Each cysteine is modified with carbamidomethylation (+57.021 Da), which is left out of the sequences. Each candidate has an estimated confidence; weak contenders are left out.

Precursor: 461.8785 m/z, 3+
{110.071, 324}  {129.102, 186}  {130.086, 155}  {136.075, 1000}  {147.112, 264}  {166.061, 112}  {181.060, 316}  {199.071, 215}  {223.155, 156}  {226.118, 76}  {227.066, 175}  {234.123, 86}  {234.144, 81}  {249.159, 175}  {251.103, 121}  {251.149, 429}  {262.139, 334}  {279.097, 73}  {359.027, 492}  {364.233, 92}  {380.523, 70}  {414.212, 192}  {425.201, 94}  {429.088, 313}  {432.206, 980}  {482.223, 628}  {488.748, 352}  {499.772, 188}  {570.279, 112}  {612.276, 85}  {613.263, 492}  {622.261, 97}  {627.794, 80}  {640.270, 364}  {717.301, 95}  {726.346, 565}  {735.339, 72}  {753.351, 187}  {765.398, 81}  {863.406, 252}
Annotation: 147.112 [y1], 262.139 [y2], 425.201 [y3], 482.223 [y4], 613.263 [y5], 726.346 [y6], 863.406 [y7], 432.206 [y7++], 488.748 [y8++], 570.279 [y9++], 380.523 [y9+++], 627.794 [y10++], 129.102 [y1-H2O], 130.086 [y1-NH3], 227.066 [b2-H2O], 640.270 [b5-H2O], 753.351 [b6-H2O], 223.155 [IH-CO internal], 251.103 [DY-CO internal], 251.149 [IH internal], 279.097 [DY internal], 364.233 [IHL internal], 414.212 [YIH internal], 110.071 [immonium H], 136.075 [immonium Y]
Rank 1: EDYIHLMGYDK [99%]
Calculated monoisotopic mass: 1382.6177 Da | Intensity explained: 76% | Cleavages seen: 10 of 10 | From protein: Transmembrane protein 70, mitochondrial (TMEM70, Q9BUB7) | Residues: 230-240 | Order taken from the database: none

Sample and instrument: The sample material stems from Homo sapiens. The protease here was trypsin. Fragmentation used: HCD.